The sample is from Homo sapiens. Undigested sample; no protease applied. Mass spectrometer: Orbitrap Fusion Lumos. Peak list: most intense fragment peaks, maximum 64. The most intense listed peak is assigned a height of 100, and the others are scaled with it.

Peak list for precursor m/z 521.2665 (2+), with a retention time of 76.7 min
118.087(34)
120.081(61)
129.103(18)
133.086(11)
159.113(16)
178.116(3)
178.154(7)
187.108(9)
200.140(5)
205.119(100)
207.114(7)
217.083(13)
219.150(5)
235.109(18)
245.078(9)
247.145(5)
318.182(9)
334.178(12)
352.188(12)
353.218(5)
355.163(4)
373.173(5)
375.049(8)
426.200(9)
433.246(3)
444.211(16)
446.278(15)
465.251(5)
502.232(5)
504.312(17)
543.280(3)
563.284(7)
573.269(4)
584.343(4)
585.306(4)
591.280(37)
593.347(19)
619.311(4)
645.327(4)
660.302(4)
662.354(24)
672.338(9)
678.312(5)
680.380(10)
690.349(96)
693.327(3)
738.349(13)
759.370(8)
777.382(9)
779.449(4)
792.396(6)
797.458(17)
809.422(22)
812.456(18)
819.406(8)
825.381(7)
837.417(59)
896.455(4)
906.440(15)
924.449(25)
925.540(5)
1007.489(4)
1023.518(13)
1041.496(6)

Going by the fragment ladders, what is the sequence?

Converting the precursor at m/z 521.2665 (2+) to neutral mass gives 1040.518 Da.

y series read C-terminus first; origin at water plus a proton (19.018):
y1 118.087: +99.069 = V
y2 205.119: +87.032 = S
y3 352.188: +147.069 = F
y? 797.458: +445.270 = residues left unassigned
From the end of the y ladder to the whole peptide (MH+): 244.07 = perhaps D + E (order unknown)

b series, read from the N-terminus, starting from a proton (1.007):
b2 245.078: +244.071 = perhaps D + E, or M(+15.99) + P (order unknown)
b3 373.173: +128.095 = K
b4 444.211: +71.038 = A
b5 591.280: +147.069 = F
b6 690.349: +99.069 = V
b7 837.417: +147.068 = F
b8 924.449: +87.032 = S
MH+ minus water minus the last b ion: 99.07 = V

The steps fix [244.071]KAFVFSV, where a mass stands for residues that they leave open.

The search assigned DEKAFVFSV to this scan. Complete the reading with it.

Gap 244.071 -> DE (244.070)
Whole peptide: calculated 1040.518 Da, measured 1040.518.

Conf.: confident, 99%
What each peak is: y2 (205.119), b6 (690.349), immonium F (120.081), b7 (837.417), b5 (591.280), y1 (118.087), b8 (924.449), a6 (662.354), a7 (809.422), int. FS (235.109), y7 (797.458), b4 (444.211), int. KAFV (446.278), b8-H2O (906.440), a2 (217.083), y3-H2O (334.178), y3 (352.188), b4-H2O (426.200), y2-H2O (187.108), b2 (245.078), int. AFV (318.182), b6-H2O (672.338), b7-H2O (819.406), int. FS-CO (207.114), a5 (563.284), int. FV (247.145), int. KA (200.140), int. AFVF (465.251), b3 (373.173), int. FV-CO (219.150), b5-H2O (573.269), y7-H2O (779.449), b3-H2O (355.163), a8 (896.455), y4-H2O (433.246)